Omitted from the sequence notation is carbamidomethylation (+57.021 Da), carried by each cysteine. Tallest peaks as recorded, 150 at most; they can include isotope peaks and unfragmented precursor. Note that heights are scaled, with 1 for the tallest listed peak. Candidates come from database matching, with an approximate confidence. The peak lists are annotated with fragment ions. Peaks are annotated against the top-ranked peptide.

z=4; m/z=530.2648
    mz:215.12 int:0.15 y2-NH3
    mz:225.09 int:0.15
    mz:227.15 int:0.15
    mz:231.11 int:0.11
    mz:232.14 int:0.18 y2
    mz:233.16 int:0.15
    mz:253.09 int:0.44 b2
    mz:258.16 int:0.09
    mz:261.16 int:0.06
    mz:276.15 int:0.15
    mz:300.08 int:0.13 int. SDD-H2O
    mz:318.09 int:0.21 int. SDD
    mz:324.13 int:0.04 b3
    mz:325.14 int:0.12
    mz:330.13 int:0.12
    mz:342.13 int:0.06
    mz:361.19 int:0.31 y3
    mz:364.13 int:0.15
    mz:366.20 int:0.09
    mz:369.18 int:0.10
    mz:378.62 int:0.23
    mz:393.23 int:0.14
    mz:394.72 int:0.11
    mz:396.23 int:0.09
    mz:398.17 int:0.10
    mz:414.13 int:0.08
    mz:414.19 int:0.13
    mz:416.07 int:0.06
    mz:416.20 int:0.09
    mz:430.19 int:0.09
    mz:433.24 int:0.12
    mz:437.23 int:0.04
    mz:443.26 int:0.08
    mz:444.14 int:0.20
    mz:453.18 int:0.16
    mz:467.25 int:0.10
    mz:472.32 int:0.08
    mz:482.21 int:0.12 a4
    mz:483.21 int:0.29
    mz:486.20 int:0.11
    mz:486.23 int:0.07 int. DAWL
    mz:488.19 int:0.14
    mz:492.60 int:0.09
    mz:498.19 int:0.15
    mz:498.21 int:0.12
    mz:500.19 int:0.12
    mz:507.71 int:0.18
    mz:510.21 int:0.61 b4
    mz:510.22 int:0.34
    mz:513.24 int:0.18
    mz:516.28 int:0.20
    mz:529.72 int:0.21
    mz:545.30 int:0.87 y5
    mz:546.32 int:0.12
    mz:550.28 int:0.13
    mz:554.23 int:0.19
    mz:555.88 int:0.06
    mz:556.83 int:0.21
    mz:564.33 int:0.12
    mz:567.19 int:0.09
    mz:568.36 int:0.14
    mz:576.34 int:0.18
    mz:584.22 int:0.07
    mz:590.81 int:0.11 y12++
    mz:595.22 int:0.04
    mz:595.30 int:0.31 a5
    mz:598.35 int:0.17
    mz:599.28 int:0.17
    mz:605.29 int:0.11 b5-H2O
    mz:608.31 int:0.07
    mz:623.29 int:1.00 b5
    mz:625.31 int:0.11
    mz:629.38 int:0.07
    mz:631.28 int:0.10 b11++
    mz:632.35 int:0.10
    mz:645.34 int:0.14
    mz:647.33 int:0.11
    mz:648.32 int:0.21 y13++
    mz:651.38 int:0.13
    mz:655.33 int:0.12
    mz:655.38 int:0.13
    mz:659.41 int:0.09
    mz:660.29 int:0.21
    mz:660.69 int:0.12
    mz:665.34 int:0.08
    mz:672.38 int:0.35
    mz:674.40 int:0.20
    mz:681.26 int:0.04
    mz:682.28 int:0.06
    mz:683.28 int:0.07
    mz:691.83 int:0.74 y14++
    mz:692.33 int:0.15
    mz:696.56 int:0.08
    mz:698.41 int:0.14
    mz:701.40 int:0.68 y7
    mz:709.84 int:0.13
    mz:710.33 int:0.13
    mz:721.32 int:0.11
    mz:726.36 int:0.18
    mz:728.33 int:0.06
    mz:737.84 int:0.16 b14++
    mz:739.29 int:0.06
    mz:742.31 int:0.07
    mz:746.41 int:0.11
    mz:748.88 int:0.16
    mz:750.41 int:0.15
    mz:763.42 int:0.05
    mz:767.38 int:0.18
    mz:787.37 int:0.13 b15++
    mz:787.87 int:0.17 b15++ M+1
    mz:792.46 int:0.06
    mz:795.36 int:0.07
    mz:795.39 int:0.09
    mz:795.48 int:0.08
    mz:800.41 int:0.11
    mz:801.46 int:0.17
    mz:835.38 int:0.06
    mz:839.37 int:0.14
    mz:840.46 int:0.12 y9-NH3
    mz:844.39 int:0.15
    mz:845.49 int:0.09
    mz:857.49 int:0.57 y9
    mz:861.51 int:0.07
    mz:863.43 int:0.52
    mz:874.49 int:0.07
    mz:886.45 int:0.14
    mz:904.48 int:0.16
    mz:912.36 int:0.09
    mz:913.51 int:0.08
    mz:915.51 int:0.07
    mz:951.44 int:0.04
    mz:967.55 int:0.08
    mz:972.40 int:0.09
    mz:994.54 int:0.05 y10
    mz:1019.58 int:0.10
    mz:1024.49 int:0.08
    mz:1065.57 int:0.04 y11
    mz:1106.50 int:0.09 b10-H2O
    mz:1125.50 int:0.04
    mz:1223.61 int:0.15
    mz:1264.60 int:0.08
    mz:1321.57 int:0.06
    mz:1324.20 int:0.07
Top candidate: HDAWLLSDDAHGVGVLAEGR, very high
Protein match: Putative 8-amino-7-oxononanoate synthase (bioF, B8GVE2)
Residues: 200-219
Neutral mass: 2117.030 Da
Order not shown by the fragments: H1-D2, G12-V13, L16-A17, G19-R20

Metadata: The sample under study is from Caulobacter vibrioides NA1000. Experimental condition: strain: NA1000; material: whole cells. The protein sample was treated with trypsin for digestion. The experiment used timsTOF Pro as its mass spectrometer.